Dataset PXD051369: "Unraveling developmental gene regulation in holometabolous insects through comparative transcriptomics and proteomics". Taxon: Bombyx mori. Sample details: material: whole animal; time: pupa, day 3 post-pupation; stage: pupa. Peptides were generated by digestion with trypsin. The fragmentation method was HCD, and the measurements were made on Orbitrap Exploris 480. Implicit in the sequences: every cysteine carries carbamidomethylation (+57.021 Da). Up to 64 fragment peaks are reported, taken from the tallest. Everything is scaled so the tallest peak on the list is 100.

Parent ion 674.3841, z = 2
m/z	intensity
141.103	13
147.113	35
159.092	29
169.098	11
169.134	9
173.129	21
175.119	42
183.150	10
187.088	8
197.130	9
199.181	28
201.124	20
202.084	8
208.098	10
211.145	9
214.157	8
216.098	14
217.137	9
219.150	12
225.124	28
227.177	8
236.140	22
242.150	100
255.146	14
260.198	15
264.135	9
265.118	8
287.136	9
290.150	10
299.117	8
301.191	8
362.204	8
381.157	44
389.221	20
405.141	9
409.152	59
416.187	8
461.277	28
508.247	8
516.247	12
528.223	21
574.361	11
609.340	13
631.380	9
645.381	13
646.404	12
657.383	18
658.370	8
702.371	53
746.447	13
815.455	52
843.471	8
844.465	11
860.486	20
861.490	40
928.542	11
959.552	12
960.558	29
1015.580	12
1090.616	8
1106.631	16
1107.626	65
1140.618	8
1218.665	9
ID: IQFVNTAISNIK
Conf.: 0.99
Modified residues: none | Calculated mass: 1346.7558 Da | Precursor mass error: -1.6 ppm | Explained intensity: 29% | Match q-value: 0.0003 | Residues whose order the peaks leave open: I1-Q2, S9-N10
Fragment ions:
147.113  y_1
260.198  y_2
461.277  y_4
574.361  y_5
645.381  y_6
746.447  y_7
860.486  y_8
959.552  y_9
1106.631  y_10
242.150  b_2
389.221  b_3
843.471  y_8-17
609.340  y_11-17^2
225.124  b_2-17
214.157  a_2
287.136  NTA internal